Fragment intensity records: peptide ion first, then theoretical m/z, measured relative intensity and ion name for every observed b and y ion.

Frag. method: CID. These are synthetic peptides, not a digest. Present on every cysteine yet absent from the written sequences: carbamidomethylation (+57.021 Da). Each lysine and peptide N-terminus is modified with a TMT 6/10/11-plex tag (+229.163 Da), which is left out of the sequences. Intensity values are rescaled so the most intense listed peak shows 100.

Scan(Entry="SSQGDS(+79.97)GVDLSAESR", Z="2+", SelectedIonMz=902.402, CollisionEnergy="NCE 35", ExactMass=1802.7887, peaks=[
    (262.151, 7, "y2"),
    (317.202, 5, "b1"),
    (389.190, 2, "y7^2+"),
    (391.194, 1, "y3"),
    (404.234, 4, "b2"),
    (462.231, 6, "y4"),
    (467.235, 2, "y9^2+"),
    (532.293, 14, "b3"),
    (549.263, 12, "y5"),
    (550.735, 3, "y10^2+"),
    (589.314, 6, "b4"),
    (608.248, 6, "y11^2+"),
    (662.347, 76, "y6"),
    (700.788, 29, "y13^2+"),
    (704.341, 57, "b5"),
    (744.304, 14, "y14^2+"),
    (777.374, 30, "y7"),
    (871.340, 100, "b6"),
    (876.442, 32, "y8"),
    (928.361, 9, "b7"),
    (933.464, 53, "y9"),
    (1027.429, 17, "b8"),
    (1100.462, 28, "y10"),
    (1142.456, 39, "b9"),
    (1215.489, 7, "y11"),
    (1255.541, 10, "b10"),
    (1272.510, 4, "y12"),
    (1342.573, 3, "b11"),
    (1400.569, 2, "y13"),
    (1413.610, 2, "b12"),
    (1487.601, 2, "y14"),
    (1542.652, 7, "b13"),
    (1629.684, 11, "b14")
])

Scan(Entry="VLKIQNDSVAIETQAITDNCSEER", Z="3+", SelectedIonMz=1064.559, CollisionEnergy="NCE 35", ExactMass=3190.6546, peaks=[
    (433.204, 1, "y3"),
    (442.323, 1, "b2"),
    (520.865, 1, "b5^2+"),
    (635.400, 16, "b7^2+"),
    (678.916, 7, "b8^2+"),
    (680.267, 2, "y5"),
    (728.450, 11, "b9^2+"),
    (763.969, 23, "b10^2+"),
    (794.310, 9, "y6"),
    (799.581, 2, "b3"),
    (820.511, 16, "b11^2+"),
    (833.373, 1, "y14^2+"),
    (868.891, 3, "y15^2+"),
    (885.032, 17, "b12^2+"),
    (909.337, 7, "y7"),
    (912.665, 6, "b4"),
    (918.426, 3, "y16^2+"),
    (935.556, 4, "b13^2+"),
    (961.942, 3, "y17^2+"),
    (999.585, 14, "b14^2+"),
    (1010.384, 100, "y8"),
    (1019.455, 4, "y18^2+"),
    (1035.104, 21, "b15^2+"),
    (1040.723, 11, "b5"),
    (1091.646, 11, "b16^2+"),
    (1123.468, 8, "y9"),
    (1142.170, 6, "b17^2+"),
    (1154.766, 1, "b6"),
    (1194.505, 13, "y10"),
    (1199.683, 7, "b18^2+"),
    (1256.705, 1, "b19^2+"),
    (1269.793, 3, "b7"),
    (1322.564, 1, "y11"),
    (1336.720, 4, "b20^2+"),
    (1356.825, 2, "b8"),
    (1375.677, 2, "y22^2+"),
    (1380.236, 1, "b21^2+"),
    (1423.612, 9, "y12"),
    (1432.219, 1, "y23^2+"),
    (1444.757, 3, "b22^2+"),
    (1455.894, 4, "b9"),
    (1509.279, 8, "b23^2+"),
    (1526.931, 3, "b10"),
    (1552.654, 7, "y13"),
    (1640.015, 2, "b11"),
    (1665.738, 2, "y14"),
    (1736.776, 2, "y15"),
    (1769.057, 2, "b12"),
    (1922.876, 1, "y17")
])

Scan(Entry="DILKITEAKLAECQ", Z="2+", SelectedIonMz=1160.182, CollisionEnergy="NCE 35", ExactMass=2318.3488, peaks=[
    (345.197, 4, "b1"),
    (458.281, 4, "b2"),
    (571.365, 7, "b3"),
    (671.921, 6, "b8^2+"),
    (696.374, 2, "y10^2+"),
    (850.550, 58, "b9^2+"),
    (875.003, 6, "y11^2+"),
    (907.092, 58, "b10^2+"),
    (928.623, 46, "b4"),
    (931.545, 7, "y12^2+"),
    (942.610, 61, "b11^2+"),
    (977.529, 18, "y6"),
    (988.087, 93, "y13^2+"),
    (1007.132, 100, "b12^2+"),
    (1041.707, 48, "b5"),
    (1048.566, 36, "y7"),
    (1087.147, 49, "b13^2+"),
    (1142.755, 33, "b6"),
    (1177.608, 7, "y8"),
    (1271.797, 28, "b7"),
    (1278.656, 24, "y9"),
    (1342.835, 10, "b8"),
    (1391.740, 20, "y10"),
    (1700.093, 3, "b9"),
    (1748.998, 5, "y11"),
    (1813.177, 1, "b10"),
    (1862.082, 2, "y12"),
    (1975.166, 1, "y13")
])

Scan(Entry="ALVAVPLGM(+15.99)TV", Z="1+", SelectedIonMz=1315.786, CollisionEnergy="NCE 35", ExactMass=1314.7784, peaks=[
    (414.291, 12, "b2"),
    (513.360, 28, "b3"),
    (584.397, 59, "b4"),
    (633.328, 23, "y6"),
    (683.465, 100, "b5"),
    (732.396, 4, "y7"),
    (780.518, 2, "b6"),
    (803.433, 1, "y8"),
    (893.602, 13, "b7"),
    (950.624, 8, "b8"),
    (1015.586, 2, "y10"),
    (1097.659, 10, "b9"),
    (1198.707, 12, "b10")
])

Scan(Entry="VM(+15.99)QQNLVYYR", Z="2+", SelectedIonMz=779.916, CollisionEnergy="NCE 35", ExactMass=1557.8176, peaks=[
    (329.239, 89, "b1"),
    (338.182, 13, "y2"),
    (357.203, 5, "y5^2+"),
    (476.274, 18, "b2"),
    (478.253, 7, "y7^2+"),
    (501.246, 56, "y3"),
    (542.283, 11, "y8^2+"),
    (600.314, 31, "y4"),
    (604.333, 22, "b3"),
    (615.800, 27, "y9^2+"),
    (713.398, 42, "y5"),
    (732.391, 35, "b4"),
    (827.441, 31, "y6"),
    (846.434, 27, "b5"),
    (955.500, 35, "y7"),
    (959.518, 51, "b6"),
    (1058.587, 100, "b7"),
    (1083.558, 45, "y8"),
    (1221.650, 36, "b8"),
    (1230.594, 95, "y9"),
    (1384.713, 80, "b9")
])

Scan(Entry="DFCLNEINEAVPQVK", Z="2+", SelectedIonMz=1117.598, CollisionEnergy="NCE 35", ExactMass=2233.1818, peaks=[
    (345.197, 2, "b1"),
    (376.276, 8, "y1"),
    (475.344, 8, "y2"),
    (492.266, 2, "b2"),
    (603.403, 2, "y3"),
    (652.296, 5, "b3"),
    (700.456, 100, "y4"),
    (765.380, 5, "b4"),
    (799.524, 9, "y5"),
    (870.561, 8, "y6"),
    (871.969, 2, "y13^2+"),
    (879.423, 8, "b5"),
    (999.604, 4, "y7"),
    (1008.466, 22, "b6"),
    (1121.550, 6, "b7"),
    (1226.731, 5, "y9"),
    (1235.593, 6, "b8"),
    (1355.773, 2, "y10"),
    (1364.635, 13, "b9"),
    (1435.672, 24, "b10"),
    (1469.816, 3, "y11"),
    (1534.741, 57, "b11"),
    (1582.900, 1, "y12"),
    (1742.931, 1, "y13"),
    (1759.852, 1, "b13"),
    (1858.921, 2, "b14"),
    (1889.999, 1, "y14")
])